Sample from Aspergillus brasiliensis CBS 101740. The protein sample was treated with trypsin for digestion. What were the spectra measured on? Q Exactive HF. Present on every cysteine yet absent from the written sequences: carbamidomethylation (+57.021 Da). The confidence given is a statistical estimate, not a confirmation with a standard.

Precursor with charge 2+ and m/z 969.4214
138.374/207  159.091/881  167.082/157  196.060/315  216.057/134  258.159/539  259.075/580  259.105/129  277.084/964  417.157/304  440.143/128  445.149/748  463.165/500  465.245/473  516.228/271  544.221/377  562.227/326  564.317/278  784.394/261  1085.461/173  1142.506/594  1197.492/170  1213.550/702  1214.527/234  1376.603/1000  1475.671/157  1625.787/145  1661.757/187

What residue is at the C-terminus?
Residue: lysine (K).

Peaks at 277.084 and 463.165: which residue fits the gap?
The residue mass of tryptophan (W) is 186.079, which matches the gap of 186.081.

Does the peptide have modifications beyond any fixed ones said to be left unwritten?
Yes; oxidation on M2.

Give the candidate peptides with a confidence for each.
EM[+15.9949]WVYAGDGEGYVNGFK (99%)

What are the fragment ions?
1376.603 is y13, 277.084 is b2, 159.091 is imm(W), 445.149 is b3-H2O, 1213.550 is y12, 1142.506 is y11, 259.075 is b2-H2O, 463.165 is b3, 465.245 is y4, 544.221 is b4-H2O, 562.227 is b4, 564.317 is y5, 784.394 is y7, 1661.757 is y15, 1475.671 is y14